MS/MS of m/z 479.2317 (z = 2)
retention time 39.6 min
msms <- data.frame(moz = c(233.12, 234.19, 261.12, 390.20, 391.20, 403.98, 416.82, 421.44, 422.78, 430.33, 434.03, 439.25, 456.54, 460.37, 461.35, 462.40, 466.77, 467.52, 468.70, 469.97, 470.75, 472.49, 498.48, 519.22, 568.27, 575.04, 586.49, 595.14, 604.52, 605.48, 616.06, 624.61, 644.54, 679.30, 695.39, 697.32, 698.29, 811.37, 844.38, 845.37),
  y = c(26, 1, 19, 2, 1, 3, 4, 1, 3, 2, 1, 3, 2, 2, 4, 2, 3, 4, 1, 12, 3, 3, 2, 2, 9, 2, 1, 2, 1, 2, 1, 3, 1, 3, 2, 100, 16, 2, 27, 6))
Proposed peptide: IFEEYEK
Match confidence: strong
Not ruled out: LFEEYEK (very weak)
Modifications: none
Molecular formula: C45H64N8O15
Monoisotopic mass: 956.4491 Da
Precursor mass error: -0.3 ppm
Backbone bonds with an ion: 5 of 6
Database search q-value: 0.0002
Protein: Radical SAM-family protein (CD630_27490, Q183I6)
Location: 302-308
Taxon: Clostridioides difficile
Order not fixed by the main ion series: Y5-E6
Fragment assignments (top candidate): 439.25 y3; 568.27 y4; 697.32 y5; 844.38 y6; 422.78 y6(2+); 261.12 b2; 519.22 b4; 811.37 b6; 679.30 y5-18; 233.12 a2; 469.97 parent-18(2+); 698.29 y5 M+1; 845.37 y6 M+1

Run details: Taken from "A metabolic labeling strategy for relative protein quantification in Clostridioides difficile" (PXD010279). Origin (species): Clostridioides difficile 630. The sample: strain: 630Δerm; material: cells; extract: cytosolic protein fraction; medium: brain heart infusion (BHI) complex medium; time: late exponential phase; internal standard: 15N-labelled cells grown on 15N-CDCM. The peptides result from digestion with trypsin. These are CID spectra acquired on LTQ Orbitrap Velos. MS2 resolution: low (0.5 m/z tolerance).